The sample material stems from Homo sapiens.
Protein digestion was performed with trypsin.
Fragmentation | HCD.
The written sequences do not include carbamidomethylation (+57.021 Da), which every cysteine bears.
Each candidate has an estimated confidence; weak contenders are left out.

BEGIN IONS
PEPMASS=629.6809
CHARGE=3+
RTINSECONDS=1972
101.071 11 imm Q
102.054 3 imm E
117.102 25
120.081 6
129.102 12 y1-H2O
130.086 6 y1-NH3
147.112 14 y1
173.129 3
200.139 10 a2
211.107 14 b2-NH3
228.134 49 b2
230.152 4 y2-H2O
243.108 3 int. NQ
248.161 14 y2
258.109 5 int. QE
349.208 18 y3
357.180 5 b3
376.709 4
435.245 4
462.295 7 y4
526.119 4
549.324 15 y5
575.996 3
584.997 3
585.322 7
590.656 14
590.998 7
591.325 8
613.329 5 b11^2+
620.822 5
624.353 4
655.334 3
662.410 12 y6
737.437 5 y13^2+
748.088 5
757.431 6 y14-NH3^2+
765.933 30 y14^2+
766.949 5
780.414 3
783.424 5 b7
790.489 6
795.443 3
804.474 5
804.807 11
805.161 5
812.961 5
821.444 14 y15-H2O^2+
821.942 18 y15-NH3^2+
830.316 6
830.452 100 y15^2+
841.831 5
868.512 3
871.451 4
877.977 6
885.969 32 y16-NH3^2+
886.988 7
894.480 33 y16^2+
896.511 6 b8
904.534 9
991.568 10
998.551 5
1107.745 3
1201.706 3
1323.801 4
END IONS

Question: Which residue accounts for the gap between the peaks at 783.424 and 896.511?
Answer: The observed gap, 113.087, agrees with the residue mass of leucine or isoleucine (L/I), 113.084.

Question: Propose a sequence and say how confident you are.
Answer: VQEGVRNISNQLSITTK
How sure: 99%

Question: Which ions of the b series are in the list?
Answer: b2, b3, b7, b8 and b11.

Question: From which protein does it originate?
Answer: Secernin-3 (SCRN3, Q0VDG4), residues 179 to 195.

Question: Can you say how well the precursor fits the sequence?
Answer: The calculated m/z equals 629.6813; accordingly, the error equals -0.7 ppm.

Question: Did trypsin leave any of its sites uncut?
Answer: Cleavage was missed after R6, for a total of 1.